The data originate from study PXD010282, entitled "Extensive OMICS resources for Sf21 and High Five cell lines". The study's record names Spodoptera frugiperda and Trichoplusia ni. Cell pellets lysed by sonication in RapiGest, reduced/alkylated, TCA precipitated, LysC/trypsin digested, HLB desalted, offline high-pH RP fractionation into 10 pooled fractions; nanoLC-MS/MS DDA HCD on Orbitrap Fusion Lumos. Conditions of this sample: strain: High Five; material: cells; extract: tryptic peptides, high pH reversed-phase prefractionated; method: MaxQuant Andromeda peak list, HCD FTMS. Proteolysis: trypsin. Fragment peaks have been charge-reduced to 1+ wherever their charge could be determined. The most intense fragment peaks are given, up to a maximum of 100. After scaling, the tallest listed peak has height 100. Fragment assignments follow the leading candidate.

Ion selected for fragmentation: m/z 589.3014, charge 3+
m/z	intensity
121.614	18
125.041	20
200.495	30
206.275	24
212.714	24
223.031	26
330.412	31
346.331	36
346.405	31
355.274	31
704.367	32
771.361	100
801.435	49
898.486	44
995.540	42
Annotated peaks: y6 (704.367) | y7 (801.435) | y8 (898.486) | y9 (995.540) | b7 (771.361)
Match: KNNPESTPPPAKPNM[Oxidation]K
Assignment confidence: high, 90%
PTMs: oxidation on M15
Formula: C75H124N22O25S
Calculated mass: 1764.8829 Da
Matched intensity: 50%
Bonds covered: 4 of 15
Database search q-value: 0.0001
Organism: Trichoplusia ni
Order not shown by the fragments: K1-T7, A11-K16